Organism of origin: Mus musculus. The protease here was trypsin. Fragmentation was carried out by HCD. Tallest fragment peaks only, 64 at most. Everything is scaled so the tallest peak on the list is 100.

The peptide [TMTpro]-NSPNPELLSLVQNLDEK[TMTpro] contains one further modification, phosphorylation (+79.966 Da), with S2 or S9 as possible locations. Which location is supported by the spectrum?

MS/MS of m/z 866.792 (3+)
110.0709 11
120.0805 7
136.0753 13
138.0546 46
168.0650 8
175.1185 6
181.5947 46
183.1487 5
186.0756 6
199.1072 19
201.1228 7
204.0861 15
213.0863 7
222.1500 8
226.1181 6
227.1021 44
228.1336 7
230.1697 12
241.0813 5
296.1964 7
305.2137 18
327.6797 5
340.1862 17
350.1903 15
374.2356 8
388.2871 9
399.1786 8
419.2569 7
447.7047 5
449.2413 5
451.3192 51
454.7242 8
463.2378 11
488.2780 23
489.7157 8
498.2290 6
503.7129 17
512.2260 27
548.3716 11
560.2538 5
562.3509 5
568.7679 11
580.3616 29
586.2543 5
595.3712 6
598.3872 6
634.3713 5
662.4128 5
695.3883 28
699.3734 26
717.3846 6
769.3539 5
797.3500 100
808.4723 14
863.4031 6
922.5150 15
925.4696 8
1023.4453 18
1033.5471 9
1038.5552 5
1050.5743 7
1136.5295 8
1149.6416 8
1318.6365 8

On the basis of b4 at 797.3500, b6 at 1023.4453 and b7 at 1136.5295, the site that fits is S2, not S9. S2 carries the modification: [TMTpro]-NS[Phospho]PNPELLSLVQNLDEK[TMTpro].

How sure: 99%
Interpreted peaks: 451.3192 is y1 | 580.3616 is y2 | 695.3883 is y3 | 808.4723 is y4 | 922.5150 is y5 | 1050.5743 is y6 | 1149.6416 is y7 | 419.2569 is b1 | 586.2543 is b2 | 797.3500 is b4 | 1023.4453 is b6 | 1136.5295 is b7 | 562.3509 is y2-H2O | 1033.5471 is y6-NH3 | 488.2780 is b2-H3PO4 | 699.3734 is b4-H3PO4 | 925.4696 is b6-H3PO4 | 1038.5552 is b7-H3PO4 | 1318.6365 is b9-H2O | 769.3539 is a4 | 199.1072 is int(PE-CO) | 201.1228 is int(LS) | 227.1021 is int(PE) | 228.1336 is int(VQ) | 340.1862 is int(PEL) | 305.2137 is intact tag